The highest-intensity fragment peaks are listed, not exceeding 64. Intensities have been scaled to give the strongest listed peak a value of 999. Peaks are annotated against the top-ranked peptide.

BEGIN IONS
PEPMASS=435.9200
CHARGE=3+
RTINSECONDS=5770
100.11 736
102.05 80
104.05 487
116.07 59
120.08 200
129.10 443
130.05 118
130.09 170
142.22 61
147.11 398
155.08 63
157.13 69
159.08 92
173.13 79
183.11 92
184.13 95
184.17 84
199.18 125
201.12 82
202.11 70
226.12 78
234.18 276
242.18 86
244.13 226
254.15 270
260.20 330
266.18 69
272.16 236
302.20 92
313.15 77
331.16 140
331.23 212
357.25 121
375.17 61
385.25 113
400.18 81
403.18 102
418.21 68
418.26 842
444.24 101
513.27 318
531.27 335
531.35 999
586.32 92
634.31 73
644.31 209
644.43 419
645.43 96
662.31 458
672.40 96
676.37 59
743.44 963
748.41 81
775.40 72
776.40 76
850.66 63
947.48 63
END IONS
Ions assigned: {"y1": 147.11, "y2": 260.20, "y3": 331.23, "y4": 418.26, "y5": 531.35, "y5++": 266.18, "y6": 644.43, "b2": 244.13, "b3": 331.16, "b4": 444.24, "b5": 531.27, "b6": 662.31, "b7": 775.40, "y1-H2O": 129.10, "y1-NH3": 130.09, "y2-H2O": 242.18, "y4-NH3++": 201.12, "b2-H2O": 226.12, "b3-H2O": 313.15, "b5-H2O": 513.27, "b6-H2O": 644.31, "SA internal": 159.08, "LSA-H2O internal": 254.15, "LSA internal": 272.16, "DSLS internal": 403.18, "immonium M": 104.05}
Sequences that fit: {"KDSLSMLLSALK": "near certain"}
Monoisotopic mass: 1304.7374 Da | Backbone bonds with an ion: 10 of 11 | Species: Blautia producta | Measured neutral mass: 1304.738 Da | Order not fixed by the main ion series: K1-D2

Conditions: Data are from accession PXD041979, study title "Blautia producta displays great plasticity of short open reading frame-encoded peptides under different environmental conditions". Sample: Blautia producta ATCC 27340 = DSM 2950. Sample conditions: strain: DSM 2950; genome: CP039126; material: cells; time: exponential phase; medium: YCFA; extract: low-molecular-weight fraction, basic depletion (ACN/TEAB). Protein digestion was performed with trypsin. Peptides were fragmented with HCD.